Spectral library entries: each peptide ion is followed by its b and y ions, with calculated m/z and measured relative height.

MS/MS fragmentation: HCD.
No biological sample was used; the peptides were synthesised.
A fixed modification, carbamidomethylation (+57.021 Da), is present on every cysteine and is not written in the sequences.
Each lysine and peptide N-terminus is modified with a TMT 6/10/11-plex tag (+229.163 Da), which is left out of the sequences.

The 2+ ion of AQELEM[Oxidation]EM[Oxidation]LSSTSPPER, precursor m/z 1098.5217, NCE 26
175.119: 367 (y1)
301.207: 286 (b1)
401.214: 102 (y3)
429.266: 265 (b2)
498.267: 1000 (y4)
558.308: 510 (b3)
585.299: 245 (y5)
671.393: 388 (b4)
686.347: 82 (y6)
773.379: 245 (y7)
800.435: 449 (b5)
860.411: 306 (y8)
947.471: 102 (b6)
973.495: 143 (y9)
1076.513: 408 (b7)
1120.530: 163 (y10)
1396.608: 102 (y12)
1638.735: 82 (y14)
1698.776: 102 (b13)

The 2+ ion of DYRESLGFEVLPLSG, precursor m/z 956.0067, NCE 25
276.155: 20 (y3)
345.197: 80 (b1)
373.208: 500 (y4)
486.292: 100 (y5)
599.309: 10 (b8++)
663.830: 120 (b9++)
713.364: 310 (b10++)
769.906: 1000 (b11++)
793.404: 20 (b4)
818.433: 140 (b12++)
861.472: 20 (y8)
874.975: 330 (b13++)
918.493: 240 (y9)
993.520: 20 (b6)
1197.610: 20 (b8)
1326.653: 30 (b9)
1425.721: 50 (b10)
1538.805: 220 (b11)
1566.816: 30 (y14)

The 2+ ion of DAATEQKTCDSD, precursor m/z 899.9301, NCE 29
345.197: 190 (b1)
416.234: 90 (b2)
487.271: 100 (b3)
588.319: 50 (b4)
601.843: 150 (b7++)
652.367: 90 (b8++)
717.362: 90 (b5)
732.382: 70 (b9++)
789.895: 1000 (b10++)
833.411: 160 (b11++)
845.420: 40 (b6)
954.440: 40 (y6)
1082.499: 50 (y7)
1211.541: 30 (y8)
1312.589: 40 (y9)
1383.626: 30 (y10)
1454.663: 50 (y11)

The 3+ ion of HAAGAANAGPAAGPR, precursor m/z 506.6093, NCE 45
175.119: 550 (y1)
184.118: 130 (b1++)
219.637: 230 (b2++)
283.666: 1000 (b4++)
284.664: 70 (y6++)
319.185: 330 (b5++)
329.193: 180 (y3)
367.229: 930 (b1)
400.230: 350 (y4)
438.266: 560 (b2)
471.267: 370 (y5)
509.303: 290 (b3)
566.325: 840 (b4)
568.320: 450 (y6)
625.342: 400 (y7)
637.362: 530 (b5)
696.379: 180 (y8)
708.399: 190 (b6)
810.422: 90 (y9)
822.442: 100 (b7)

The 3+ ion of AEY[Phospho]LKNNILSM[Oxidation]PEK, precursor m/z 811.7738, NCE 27
301.207: 120 (b1)
301.689: 30 (y3++)
375.207: 40 (y4++)
376.276: 200 (y1)
430.250: 80 (b2)
475.265: 20 (y6++)
505.318: 30 (y2)
572.314: 160 (b5++)
602.371: 750 (y3)
629.336: 160 (b6++)
686.357: 280 (b7++)
742.899: 830 (b8++)
749.406: 150 (y4)
799.441: 1000 (b9++)
824.479: 40 (y10++)
836.439: 340 (y5)
842.957: 100 (b10++)
916.475: 220 (b11++)
949.523: 190 (y6)
1002.536: 30 (y12++)
1029.523: 30 (b13++)
1062.607: 30 (y7)
1176.650: 20 (y8)

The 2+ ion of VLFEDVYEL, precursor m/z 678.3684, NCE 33
132.102: 60 (y1)
261.145: 60 (y2)
329.239: 40 (b1)
424.208: 40 (y3)
442.323: 90 (b2)
589.391: 100 (b3)
718.434: 90 (b4)
833.461: 1000 (b5)
932.529: 890 (b6)
1095.592: 220 (b7)
1224.635: 30 (b8)

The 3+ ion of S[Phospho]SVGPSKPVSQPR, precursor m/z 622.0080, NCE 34
175.119: 290 (y1)
272.172: 410 (y2)
397.169: 330 (b1)
400.230: 70 (y3)
484.201: 50 (b2)
487.262: 160 (y4)
520.824: 180 (y7++)
564.340: 40 (y8++)
583.269: 120 (b3)
586.331: 50 (y5)
591.320: 490 (b7++)
612.867: 480 (y9++)
640.290: 150 (b4)
641.377: 1000 (y10++)
683.383: 850 (y6)
689.381: 140 (b9++)
690.912: 290 (y11++)
732.897: 50 (b10++)
734.428: 670 (y12++)
845.453: 90 (b12++)
1281.748: 50 (y10)

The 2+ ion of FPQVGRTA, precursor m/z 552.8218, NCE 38
191.103: 100 (y2)
364.706: 40 (y7++)
377.239: 650 (b1)
404.225: 50 (y4)
457.774: 230 (b6++)
474.291: 50 (b2)
503.294: 60 (y5)
508.298: 70 (b7++)
602.350: 370 (b3)
631.352: 70 (y6)
701.418: 130 (b4)
728.405: 1000 (y7)
758.440: 110 (b5)